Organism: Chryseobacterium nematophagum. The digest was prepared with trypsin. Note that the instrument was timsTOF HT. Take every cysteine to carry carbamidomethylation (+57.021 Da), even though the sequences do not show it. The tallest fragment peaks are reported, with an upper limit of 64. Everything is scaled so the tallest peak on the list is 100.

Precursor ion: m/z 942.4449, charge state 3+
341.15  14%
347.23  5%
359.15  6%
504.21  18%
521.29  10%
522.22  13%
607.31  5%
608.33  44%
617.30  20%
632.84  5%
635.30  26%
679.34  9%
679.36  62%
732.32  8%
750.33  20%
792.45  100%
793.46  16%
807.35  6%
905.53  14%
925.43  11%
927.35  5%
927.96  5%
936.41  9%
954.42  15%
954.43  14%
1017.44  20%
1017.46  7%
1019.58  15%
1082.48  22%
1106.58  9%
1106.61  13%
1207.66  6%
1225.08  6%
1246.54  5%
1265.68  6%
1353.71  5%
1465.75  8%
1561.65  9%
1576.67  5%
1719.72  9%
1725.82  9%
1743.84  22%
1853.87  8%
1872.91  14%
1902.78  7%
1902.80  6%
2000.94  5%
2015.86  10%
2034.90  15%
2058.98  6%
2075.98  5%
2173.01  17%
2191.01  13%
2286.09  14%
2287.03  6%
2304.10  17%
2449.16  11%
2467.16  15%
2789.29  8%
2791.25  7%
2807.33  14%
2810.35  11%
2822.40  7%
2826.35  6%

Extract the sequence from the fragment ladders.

The uncharged mass of the precursor at m/z 942.4449 (3+) is 2824.313 Da.

y ions in order from the C-terminus, measured from water plus a proton (19.018):
y 347.23: +328.21 = unidentified residues
y 521.29: +174.06 = tentatively S + S
y 608.33: +87.04 = S
y 679.36: +71.03 = A
y 792.45: +113.09 = L/I
y 905.53: +113.08 = L/I
y 1019.58: +114.05 = N
y 1106.61: +87.03 = S
y 1207.66: +101.05 = T
y 1465.75: +258.09 = tentatively E + E
y 1743.84: +278.09 = perhaps D + Y, or F + M, or M + M(+15.99) (order unknown)
y 2075.98: +332.14 = unidentified residues
y 2191.01: +115.03 = D
y 2304.10: +113.09 = L/I
y 2467.16: +163.06 = Y
End of the y ladder to MH+: 358.16 = unidentified residues

b series, N-terminal residue first, counted from a proton (1.007):
b 522.22: +521.21 = unidentified residues
b 635.30: +113.08 = L/I
b 750.33: +115.03 = D
b 807.35: +57.02 = G
b 954.42: +147.07 = F
b 1082.48: +128.06 = Q
b 1561.65: +479.17 = unidentified residues
b 1719.72: +158.07 = perhaps A + S, or G + T (order unknown)

Given the precursor mass, the b ion at 1561.65 and the y ion at 1465.75 break bonds that are 201.07 apart: perhaps N + S (order unknown)
Given the precursor mass, the b ion at 1561.65 and the y ion at 1207.66 break bonds that are 57.02 apart: G

What the steps support is [358.16 Da]YLDGFQ[278.09 Da][201.07 Da]GTSNLLAS[174.06 Da][328.21 Da]; they leave the rest open. L is written for L/I.

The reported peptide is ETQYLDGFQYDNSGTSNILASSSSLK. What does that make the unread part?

358.16: ETQ, 358.149 by calculation
278.09: YD, 278.090 by calculation
201.07: NS, 201.075 by calculation
174.06: SS, 174.064 by calculation
328.21: SLK, 328.211 by calculation
Peptide mass: 2824.304 Da (calculated).

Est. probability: 99%
Peak labels: {"341.15": "b3-H2O", "347.23": "y3", "504.21": "b4-H2O", "521.29": "y5", "522.22": "b4", "607.31": "a5", "608.33": "y6", "617.30": "b5-H2O", "632.84": "y13²⁺", "635.30": "b5", "679.36": "y7", "732.32": "b6-H2O", "750.33": "b6", "792.45": "y8", "807.35": "b7", "905.53": "y9", "936.41": "b8-H2O", "954.42": "b8", "1019.58": "y10", "1082.48": "b9", "1106.61": "y11", "1207.66": "y12", "1225.08": "y23-H2O²⁺", "1465.75": "y15", "1561.65": "b13", "1719.72": "b15", "1725.82": "y17-H2O", "1743.84": "y17", "1853.87": "y18-H2O", "1902.78": "b17-H2O", "2000.94": "y19-H2O", "2015.86": "b18-H2O", "2058.98": "y20-NH3", "2075.98": "y20", "2173.01": "y21-H2O", "2191.01": "y21", "2286.09": "y22-H2O", "2287.03": "b21-H2O", "2304.10": "y22", "2449.16": "y23-H2O", "2467.16": "y23"}